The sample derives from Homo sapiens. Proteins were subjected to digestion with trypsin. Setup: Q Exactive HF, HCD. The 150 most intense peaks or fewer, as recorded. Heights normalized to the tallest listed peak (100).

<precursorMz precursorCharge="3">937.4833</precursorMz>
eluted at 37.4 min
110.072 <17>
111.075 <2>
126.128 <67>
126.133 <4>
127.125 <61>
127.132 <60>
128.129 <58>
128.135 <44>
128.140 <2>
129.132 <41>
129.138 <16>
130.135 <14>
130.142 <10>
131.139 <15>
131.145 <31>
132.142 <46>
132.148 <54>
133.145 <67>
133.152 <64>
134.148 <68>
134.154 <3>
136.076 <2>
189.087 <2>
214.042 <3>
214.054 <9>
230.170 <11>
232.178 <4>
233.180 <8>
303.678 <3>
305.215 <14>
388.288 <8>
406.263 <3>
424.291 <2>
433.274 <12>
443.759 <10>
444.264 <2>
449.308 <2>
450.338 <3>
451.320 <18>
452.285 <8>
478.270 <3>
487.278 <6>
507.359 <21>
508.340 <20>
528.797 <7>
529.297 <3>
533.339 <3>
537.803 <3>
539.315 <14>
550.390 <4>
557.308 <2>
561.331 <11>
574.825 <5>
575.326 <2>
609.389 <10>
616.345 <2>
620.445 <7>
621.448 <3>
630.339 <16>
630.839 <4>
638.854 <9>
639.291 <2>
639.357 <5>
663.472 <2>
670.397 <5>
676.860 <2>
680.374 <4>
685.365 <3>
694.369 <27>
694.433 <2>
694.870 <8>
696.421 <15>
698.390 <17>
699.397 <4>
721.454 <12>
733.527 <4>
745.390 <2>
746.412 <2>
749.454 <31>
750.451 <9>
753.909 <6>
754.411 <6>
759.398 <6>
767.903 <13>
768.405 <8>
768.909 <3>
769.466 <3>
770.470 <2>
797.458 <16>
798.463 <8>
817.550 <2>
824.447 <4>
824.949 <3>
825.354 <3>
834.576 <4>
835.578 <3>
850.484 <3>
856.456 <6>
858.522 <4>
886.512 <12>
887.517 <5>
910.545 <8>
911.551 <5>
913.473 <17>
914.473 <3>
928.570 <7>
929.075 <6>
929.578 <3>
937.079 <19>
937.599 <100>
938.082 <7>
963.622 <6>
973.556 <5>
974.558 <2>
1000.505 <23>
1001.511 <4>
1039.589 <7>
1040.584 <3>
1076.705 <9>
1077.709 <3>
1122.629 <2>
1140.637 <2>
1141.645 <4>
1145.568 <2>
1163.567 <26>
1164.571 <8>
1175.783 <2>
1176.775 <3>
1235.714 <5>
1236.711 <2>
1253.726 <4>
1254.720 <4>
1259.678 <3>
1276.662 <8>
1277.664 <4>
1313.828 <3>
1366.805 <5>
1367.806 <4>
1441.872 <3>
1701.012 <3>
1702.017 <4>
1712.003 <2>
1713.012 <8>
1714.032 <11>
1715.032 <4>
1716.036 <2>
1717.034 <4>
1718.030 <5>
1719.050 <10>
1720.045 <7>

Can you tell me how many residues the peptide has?
20 residues in total.

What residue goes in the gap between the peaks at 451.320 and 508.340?
Spacing 57.020 -> glycine (G), residue mass 57.021.

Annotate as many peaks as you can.
Imm-H = 110.072, Imm-H+i = 111.075, reporter = 126.128, reporter = 126.133, reporter = 127.125, reporter = 127.132, reporter = 128.129, reporter = 128.135, reporter = 128.140, reporter = 129.132, reporter = 129.138, reporter = 130.135, reporter = 130.142, reporter = 131.139, reporter = 131.145, reporter = 132.142, reporter = 132.148, reporter = 133.145, reporter = 133.152, reporter = 134.148, reporter = 134.154, Imm-Y = 136.076, internal ST = 189.087, tag ion = 305.215, a1 = 424.291, b5²⁺ = 443.759, b5²⁺+i = 444.264, y1 = 451.320, b1 = 452.285, b6-H2O²⁺ = 478.270, b6²⁺ = 487.278, y2 = 508.340, b7-H2O²⁺ = 528.797, b7-H2O²⁺+i = 529.297, b7²⁺ = 537.803, b2 = 539.315, b8-H2O²⁺ = 557.308, y3 = 609.389, b9²⁺ = 630.339, b9²⁺+i = 630.839, b10-H2O²⁺ = 685.365, b10²⁺ = 694.369, b10²⁺+i = 694.870, y4 = 696.421, a4 = 721.454, b4 = 749.454, b4+i = 750.451, b11-NH3²⁺ = 759.398, b11²⁺ = 767.903, b11²⁺+i = 768.405, b11²⁺+2i = 768.909, b12²⁺ = 824.447, b12²⁺+i = 824.949, y5 = 856.456, a5 = 858.522, b5 = 886.512, b5+i = 887.517, y6 = 913.473, y6+i = 914.473, y7 = 1000.505, y7+i = 1001.511, y8-H2O = 1145.568, y8 = 1163.567, y8+i = 1164.571, b9 = 1259.678, y9 = 1276.662, y9+i = 1277.664

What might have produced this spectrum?
  [TMTpro]-FSPIHSTGQQFIYSGC[Carbamidomethyl]STGK[TMTpro] - 99%

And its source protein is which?
DDB1- and CUL4-associated factor 11 (DCAF11, Q8TEB1), residues 445 to 464.

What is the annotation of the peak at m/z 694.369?
m/z: 694.369 | Ion: b10²⁺ | Description: the first 10 residues (FSPIHSTGQQ), charge 2+